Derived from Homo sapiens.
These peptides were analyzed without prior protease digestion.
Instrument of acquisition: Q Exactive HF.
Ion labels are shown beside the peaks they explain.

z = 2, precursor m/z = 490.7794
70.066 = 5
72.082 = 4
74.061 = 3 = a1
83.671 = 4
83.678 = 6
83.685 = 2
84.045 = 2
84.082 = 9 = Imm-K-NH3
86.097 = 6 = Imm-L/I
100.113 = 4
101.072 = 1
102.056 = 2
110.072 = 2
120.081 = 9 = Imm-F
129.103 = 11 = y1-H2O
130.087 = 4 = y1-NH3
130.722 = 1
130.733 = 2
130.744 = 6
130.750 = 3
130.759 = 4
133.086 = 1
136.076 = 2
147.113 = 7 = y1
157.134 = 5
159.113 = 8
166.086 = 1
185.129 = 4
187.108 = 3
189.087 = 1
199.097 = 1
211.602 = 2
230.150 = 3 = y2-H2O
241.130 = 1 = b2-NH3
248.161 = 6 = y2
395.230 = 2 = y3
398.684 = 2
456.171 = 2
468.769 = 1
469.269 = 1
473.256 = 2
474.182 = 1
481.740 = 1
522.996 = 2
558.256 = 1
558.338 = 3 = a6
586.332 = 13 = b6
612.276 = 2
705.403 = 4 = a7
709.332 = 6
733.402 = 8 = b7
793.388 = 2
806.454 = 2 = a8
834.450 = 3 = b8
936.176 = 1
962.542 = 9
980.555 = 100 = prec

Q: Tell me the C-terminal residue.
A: Lysine (K).

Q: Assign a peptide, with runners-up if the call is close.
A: TRSGAIFTK
Chance of being right: 99%

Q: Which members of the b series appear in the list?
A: b6, b7 and b8.

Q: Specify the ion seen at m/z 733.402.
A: At m/z 733.402 the ion is b7, which denotes the first 7 residues (TRSGAIF), charge 1+.

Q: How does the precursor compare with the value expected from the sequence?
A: Theoretical m/z = 490.7798, thus error = -0.8 ppm.